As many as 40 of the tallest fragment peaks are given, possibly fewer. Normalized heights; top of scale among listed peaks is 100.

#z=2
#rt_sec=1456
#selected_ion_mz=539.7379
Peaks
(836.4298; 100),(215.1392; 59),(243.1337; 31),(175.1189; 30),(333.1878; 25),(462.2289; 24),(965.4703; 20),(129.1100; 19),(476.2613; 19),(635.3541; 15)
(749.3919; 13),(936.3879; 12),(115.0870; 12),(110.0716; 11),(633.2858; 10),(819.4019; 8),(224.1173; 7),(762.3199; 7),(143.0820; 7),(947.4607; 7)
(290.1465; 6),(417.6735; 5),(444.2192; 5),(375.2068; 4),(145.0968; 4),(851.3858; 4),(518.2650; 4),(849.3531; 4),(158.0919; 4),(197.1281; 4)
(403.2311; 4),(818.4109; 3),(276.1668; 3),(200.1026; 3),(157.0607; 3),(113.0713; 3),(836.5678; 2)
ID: AASSEDDIDR, confident, 99%
Modifications: none; Molecular formula: C41H67N13O21; Calculated monoisotopic mass: 1077.4574 Da; Error: +3.5 ppm; Intensity explained: 20%; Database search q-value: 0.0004; From protein: Phosphatase and actin regulator 1 (PHACTR1, Q9C0D0); Protein's organism: Homo sapiens; Measured neutral mass: 1077.461 Da; Residues the ladder does not order: none
Peaks accounted for: 175.1189 = y1, 936.3879 = y8, 115.0870 = a2, 633.2858 = y5, 762.3199 = y6, 143.0820 = b2, 290.1465 = y2, 518.2650 = y4, 849.3531 = y7, 158.0919 = y1-NH3, 403.2311 = y3

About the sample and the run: This one is from Homo sapiens. The sample: material: brain tissue, entorhinal cortex; clinical group: Alzheimer's disease (Braak stage III-IV); extract: NAS-d3 chemical acetylation, unenriched peptides (global proteome and acetylome). The enzyme used for digestion was trypsin. Which instrument and fragmentation? Q Exactive HF and HCD.